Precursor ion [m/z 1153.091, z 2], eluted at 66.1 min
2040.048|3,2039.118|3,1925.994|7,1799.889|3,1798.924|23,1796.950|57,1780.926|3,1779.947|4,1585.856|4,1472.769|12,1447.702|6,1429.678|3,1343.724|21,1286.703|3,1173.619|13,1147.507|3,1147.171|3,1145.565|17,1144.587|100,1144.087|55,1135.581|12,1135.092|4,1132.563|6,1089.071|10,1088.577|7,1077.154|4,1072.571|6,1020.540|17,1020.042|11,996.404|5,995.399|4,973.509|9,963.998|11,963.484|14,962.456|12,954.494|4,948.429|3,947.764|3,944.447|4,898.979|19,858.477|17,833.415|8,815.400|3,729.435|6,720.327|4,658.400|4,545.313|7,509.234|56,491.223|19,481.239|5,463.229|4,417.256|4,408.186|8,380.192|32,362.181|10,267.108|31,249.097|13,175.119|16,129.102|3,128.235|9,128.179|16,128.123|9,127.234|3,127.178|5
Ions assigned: 175.12 is y1 +R, 417.26 is y3 +NK, 545.31 is y4 +Q, 658.40 is y5 +I, 729.44 is y6 +A, 858.48 is y7 +E, 973.51 is y8 +D, 1072.57 is y9 +V, 1173.62 is y10 +T, 1286.70 is y11 +L, 1343.72 is y12 +G, 1472.77 is y13 +E, 1585.86 is y14 +L, 1796.95 is y16 +PN, 898.98 is y16²⁺, 1925.99 is y17 +E, 1020.04 is y18²⁺ +L, 1088.58 is y19²⁺ +H, 267.11 is b2 +EH, 380.19 is b3 +L, 509.23 is b4 +E, 720.33 is b6 +PN, 833.42 is b7 +L, 962.46 is b8 +E, 1132.56 is b10 +GL, 1447.70 is b13 +TVD, 954.49 is y17-H2O²⁺, 249.10 is b2-H2O, 362.18 is b3-H2O, 491.22 is b4-H2O, 815.40 is b7-H2O, 944.45 is b8-H2O, 481.24 is a4, 1144.09 is precursor-H2O²⁺, 1144.59 is precursor-NH3²⁺, 1020.54 is y18²⁺ iso1, 1089.07 is y19²⁺ iso1
Possible sequences:
#1 EHLEPNLEGLTVDEAIQNKR, probability 99%
Modifications: none
Chemical formula: C98H161N29O35
Backbone bonds with an ion: 17 of 19
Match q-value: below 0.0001
Precursor neutral mass: 2304.167 Da
Stretches of unproven order: P5-N6, N18-K19

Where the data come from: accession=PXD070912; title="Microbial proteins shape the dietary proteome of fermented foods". The sample: material: tempeh; extract: SDS lysate, S-Trap tryptic peptides. Peptides were generated by digestion with trypsin. Precursors were fragmented using HCD; instrument: Orbitrap Exploris 480.